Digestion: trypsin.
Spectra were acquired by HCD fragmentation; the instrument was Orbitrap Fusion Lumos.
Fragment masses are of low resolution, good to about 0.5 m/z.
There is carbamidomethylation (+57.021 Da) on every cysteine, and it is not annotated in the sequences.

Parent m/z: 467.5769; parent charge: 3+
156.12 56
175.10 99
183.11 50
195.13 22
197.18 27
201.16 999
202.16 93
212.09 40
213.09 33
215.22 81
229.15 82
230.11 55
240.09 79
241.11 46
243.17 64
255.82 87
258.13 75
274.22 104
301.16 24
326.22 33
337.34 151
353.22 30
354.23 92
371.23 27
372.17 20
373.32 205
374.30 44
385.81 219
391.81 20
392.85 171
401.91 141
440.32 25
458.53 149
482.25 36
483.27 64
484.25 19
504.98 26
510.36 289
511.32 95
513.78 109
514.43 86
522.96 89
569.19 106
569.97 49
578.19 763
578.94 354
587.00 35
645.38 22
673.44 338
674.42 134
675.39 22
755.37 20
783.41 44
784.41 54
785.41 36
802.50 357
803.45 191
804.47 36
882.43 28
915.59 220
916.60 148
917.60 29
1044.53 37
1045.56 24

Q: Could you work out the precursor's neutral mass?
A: It comes to 1399.709 Da, via (m/z − 1.00728) × 3.

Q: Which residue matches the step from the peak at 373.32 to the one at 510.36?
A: The residue matching the gap of 137.04 is histidine (H), residue mass 137.06.

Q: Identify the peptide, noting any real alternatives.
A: DIQEIEYHVVR
Chance of being right: 0.99

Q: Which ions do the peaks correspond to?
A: 175.10 [y1], 201.16 [a2], 229.15 [b2], 255.82 [y4++], 274.22 [y2], 337.34 [y5++], 373.32 [y3], 374.30 [y3 13C], 392.85 [y6-H2O++], 401.91 [y6++], 458.53 [y7++], 510.36 [y4], 511.32 [y4 13C], 513.78 [y8-H2O++], 522.96 [y8++], 587.00 [y9++], 673.44 [y5], 674.42 [y5 13C], 802.50 [y6], 803.45 [y6 13C], 915.59 [y7], 916.60 [y7 13C], 1044.53 [y8], 1045.56 [y8 13C]